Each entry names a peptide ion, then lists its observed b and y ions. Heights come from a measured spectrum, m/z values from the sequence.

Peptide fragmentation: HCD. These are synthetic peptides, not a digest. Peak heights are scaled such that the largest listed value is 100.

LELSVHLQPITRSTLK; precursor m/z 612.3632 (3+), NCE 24
243.134;41 = b2
578.856;6 = y10(2+)
647.385;29 = y11(2+)
696.920;12 = y12(2+)
740.436;41 = y13(2+)
796.978;100 = y14(2+)
844.988;6 = b15(2+)
861.499;29 = y15(2+)
915.562;6 = y8

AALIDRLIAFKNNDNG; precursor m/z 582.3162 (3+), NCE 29
143.081;50 = b2
190.082;8 = y2
256.166;32 = b3
320.692;5 = b6(2+)
377.235;7 = b7(2+)
533.195;5 = y5
631.336;7 = y11(2+)
640.378;15 = b6
661.290;17 = y6
688.849;41 = y12(2+)
745.392;100 = y13(2+)
753.462;48 = b7
778.433;23 = b14(2+)
801.934;99 = y14(2+)
808.358;17 = y7
837.452;16 = y15(2+)
866.546;17 = b8
879.396;36 = y8
937.583;13 = b9
992.480;4 = y9
1084.651;3 = b10

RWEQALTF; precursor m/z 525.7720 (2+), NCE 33
166.086;67 = y1
267.134;56 = y2
300.648;7 = b4(2+)
336.167;6 = b5(2+)
343.188;3 = b2
443.233;23 = b7(2+)
472.230;14 = b3
600.289;37 = b4
671.326;100 = b5
784.410;87 = b6
885.458;26 = b7

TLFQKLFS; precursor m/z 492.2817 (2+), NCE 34
106.050;22 = y1
215.139;100 = b2
253.118;24 = y2
362.207;8 = b3
366.202;2 = y3
385.216;17 = y6(2+)
490.266;8 = b4
494.297;79 = y4
618.361;9 = b5
622.356;30 = y5
731.445;37 = b6
769.424;79 = y6
878.513;5 = b7
882.508;3 = y7

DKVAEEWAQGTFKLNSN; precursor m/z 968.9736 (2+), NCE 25
244.129;41 = b2
334.136;21 = y3
343.198;49 = b3
414.235;29 = b4
447.220;24 = y4
543.277;41 = b5
575.315;38 = y5
672.320;46 = b6
722.383;23 = y6
802.409;52 = b14(2+)
823.431;18 = y7
858.399;42 = b7
859.431;100 = b15(2+)
880.452;76 = y8
902.947;79 = b16(2+)
911.460;64 = y16(2+)
929.436;46 = b8
1008.511;36 = y9
1057.495;54 = b9
1079.548;59 = y10
1265.627;27 = y11

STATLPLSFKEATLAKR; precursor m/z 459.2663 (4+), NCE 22
189.087;32 = b2
260.124;1 = b3
361.172;2 = b4
374.251;2 = y3
454.270;74 = y12(3+)
487.335;1 = y4
491.964;33 = y13(3+)
525.647;21 = y14(3+)
532.317;2 = y9(2+)
549.326;77 = y15(3+)
575.833;10 = y10(2+)
583.009;3 = y16(3+)
588.383;1 = y5
632.375;5 = y11(2+)
680.901;100 = y12(2+)
737.443;15 = y13(2+)
787.967;4 = y14(2+)
788.462;4 = y7

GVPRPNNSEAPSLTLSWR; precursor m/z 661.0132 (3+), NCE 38
157.097;30 = b2
175.119;47 = y1
281.161;3 = y4(2+)
361.198;11 = y2
410.251;7 = b4
448.230;18 = y3
480.269;10 = y8(2+)
561.314;23 = y4
621.347;6 = b6
662.362;63 = y5
735.390;9 = b7
775.446;40 = y6
822.422;13 = b8
862.478;60 = y7
903.960;4 = b17(2+)
912.971;22 = y16(2+)
951.464;54 = b9
959.531;100 = y8
1022.501;21 = b10
1030.568;18 = y9
1159.611;3 = y10
1571.781;3 = y14

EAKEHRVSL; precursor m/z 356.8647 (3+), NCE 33
110.071;67 = Imm-H
132.102;100 = y1
219.134;64 = y2
306.185;21 = y5(2+)
329.182;10 = b3
370.706;5 = y6(2+)
376.196;13 = b6(2+)
425.730;15 = b7(2+)
434.754;21 = y7(2+)
458.225;3 = b4
469.246;36 = b8(2+)
470.272;15 = y8(2+)
474.303;79 = y4
611.362;79 = y5
740.405;64 = y6

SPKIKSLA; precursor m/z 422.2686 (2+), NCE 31
185.092;34 = b2
203.139;19 = y2
277.687;8 = b5(2+)
290.171;4 = y3
313.187;25 = b3
321.203;15 = b6(2+)
330.226;19 = y6(2+)
377.745;32 = b7(2+)
378.753;100 = y7(2+)
418.266;28 = y4
426.271;39 = b4
531.350;37 = y5
554.366;20 = b5
641.398;24 = b6
659.445;51 = y6
754.482;3 = b7
756.498;7 = y7

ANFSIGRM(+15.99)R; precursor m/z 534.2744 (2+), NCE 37
175.119;36 = y1
186.087;100 = b2
322.154;2 = y2
324.684;1 = y5(2+)
333.156;19 = b3
368.200;4 = y6(2+)
420.188;12 = b4
441.734;5 = y7(2+)
498.756;4 = y8(2+)
535.277;3 = y4
648.361;2 = y5
735.393;3 = y6
746.394;14 = b7
882.461;2 = y7
893.430;2 = b8

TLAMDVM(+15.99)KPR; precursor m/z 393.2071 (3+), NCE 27
175.119;4 = y1
215.139;25 = b2
272.172;16 = y2
274.155;3 = y4(2+)
286.176;2 = b3
323.689;12 = y5(2+)
381.202;21 = y6(2+)
400.267;13 = y3
446.723;35 = y7(2+)
482.241;100 = y8(2+)
538.783;11 = y9(2+)
547.302;17 = y4
646.370;12 = y5
761.397;36 = y6
892.438;4 = y7

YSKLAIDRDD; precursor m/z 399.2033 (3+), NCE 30
134.045;1 = y1
249.072;2 = y2
251.103;3 = b2
317.146;3 = y5(2+)
379.198;3 = b3
405.173;30 = y3
473.254;10 = y8(2+)
474.269;9 = b8(2+)
492.282;7 = b4
516.770;19 = y9(2+)
520.200;100 = y4
563.319;16 = b5
633.284;47 = y5
704.321;65 = y6
817.405;64 = y7

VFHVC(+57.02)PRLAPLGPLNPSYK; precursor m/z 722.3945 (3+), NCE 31
147.113;44 = y1
247.144;6 = b2
310.176;37 = y2
384.203;93 = b3
438.235;3 = y8(2+)
483.271;19 = b4
494.261;60 = y4
540.792;13 = b9(2+)
543.303;11 = y10(2+)
589.319;6 = b10(2+)
608.304;17 = y5
643.302;6 = b5
674.371;21 = b12(2+)
721.388;3 = y6
722.898;47 = b13(2+)
761.941;33 = y14(2+)
779.440;26 = b14(2+)
818.441;13 = y7
836.461;29 = b15(2+)
841.956;74 = y15(2+)
875.462;23 = y8
891.490;100 = y16(2+)
928.504;4 = b17(2+)
960.020;49 = y17(2+)
1033.554;6 = y18(2+)
1080.577;13 = b9
1085.599;21 = y10
1290.714;4 = b11